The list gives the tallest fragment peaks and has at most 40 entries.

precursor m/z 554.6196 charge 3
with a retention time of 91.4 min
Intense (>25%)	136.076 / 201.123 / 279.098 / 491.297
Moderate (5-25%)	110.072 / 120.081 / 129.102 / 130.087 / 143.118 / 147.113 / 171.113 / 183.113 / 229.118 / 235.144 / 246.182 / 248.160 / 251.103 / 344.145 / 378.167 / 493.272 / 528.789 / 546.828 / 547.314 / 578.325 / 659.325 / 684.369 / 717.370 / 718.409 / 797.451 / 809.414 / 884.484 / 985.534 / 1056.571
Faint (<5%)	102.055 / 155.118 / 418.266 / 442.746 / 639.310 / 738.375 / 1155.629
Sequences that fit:
1) N(+0.98)LDYVATSIHEAVTK | 0.98
Precursor mass error: +3.7 ppm
Matched intensity: 82%
Bond coverage: 12 of 14
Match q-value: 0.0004
Protein: Aspartate aminotransferase, cytoplasmic (Got1, P05201)
Peak labels: immonium E (102.055) | immonium H (110.072) | y1-H2O (129.102) | y1-NH3 (130.087) | immonium Y (136.076) | internal VA-CO (143.118) | y1 (147.113) | internal VA (171.113) | a2 (201.123) | b2 (229.118) | y2 (248.160) | internal DY-CO (251.103) | internal DY (279.098) | b3 (344.145) | internal DYV (378.167) | y4 (418.266) | y8(2+) (442.746) | y9(2+) (493.272) | y10(2+) (528.789) | y5 (547.314) | y11(2+) (578.325) | y6 (684.369) | y13(2+) (717.370) | y7 (797.451) | y8 (884.484) | y9 (985.534) | y10 (1056.571) | y11 (1155.629)

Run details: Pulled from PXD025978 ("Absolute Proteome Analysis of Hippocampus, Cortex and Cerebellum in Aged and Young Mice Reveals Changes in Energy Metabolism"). The sample originates from Mus musculus. The sample: strain: C57BL/10J; extract: SDS lysate, MED FASP LysC and trypsin digest. Proteins were proteolysed with trypsin. Acquired on Q Exactive HF with HCD.